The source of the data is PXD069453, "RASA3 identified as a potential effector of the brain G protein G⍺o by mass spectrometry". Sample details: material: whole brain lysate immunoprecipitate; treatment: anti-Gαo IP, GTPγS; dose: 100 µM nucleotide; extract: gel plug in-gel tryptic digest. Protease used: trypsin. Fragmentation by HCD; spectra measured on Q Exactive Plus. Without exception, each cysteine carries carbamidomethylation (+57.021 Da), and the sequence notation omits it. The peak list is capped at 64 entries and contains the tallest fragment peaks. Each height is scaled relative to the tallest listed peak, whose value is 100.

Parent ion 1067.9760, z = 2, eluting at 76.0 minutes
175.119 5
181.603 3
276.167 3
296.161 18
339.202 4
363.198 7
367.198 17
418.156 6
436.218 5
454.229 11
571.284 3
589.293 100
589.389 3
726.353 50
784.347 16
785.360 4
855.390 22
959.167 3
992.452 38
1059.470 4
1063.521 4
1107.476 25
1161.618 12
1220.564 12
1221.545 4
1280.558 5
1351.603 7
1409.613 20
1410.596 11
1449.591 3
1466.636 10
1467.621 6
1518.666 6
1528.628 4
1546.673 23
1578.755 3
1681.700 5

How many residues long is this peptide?
It has 19 residues.

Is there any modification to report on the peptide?
Yes. On the peptide: cyclisation to pyroglutamate on the N-terminus.

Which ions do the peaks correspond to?
y1	175.119
y2	276.167
y3	363.198
y5	589.293
y6	726.353
y7	855.390
y8	992.452
y9	1107.476
y10	1220.564
y11	1351.603
y12	1466.636
b3	296.161
b4	367.198
b5	454.229
b8	784.347
b12	1280.558
b13	1409.613
b14	1546.673
y5-H2O	571.284
y12-NH3	1449.591
b5-H2O	436.218
a4	339.202
a14	1518.666
p-NH3 2+	1059.470
internal-SSQD	418.156

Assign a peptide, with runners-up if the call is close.
[-17.0265]-QLAASSQDMIDHEHPESTR
Confidence: confident, 99%

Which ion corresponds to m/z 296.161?
The ion at m/z 296.161 is b3, corresponding to the first 3 residues (QLA), charge 1+.

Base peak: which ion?
The peak at m/z 589.293 is the ion y5, which here means the last 5 residues (PESTR), charge 1+.

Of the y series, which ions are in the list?
y1, y2, y3, y5, y6, y7, y8, y9, y10, y11 and y12.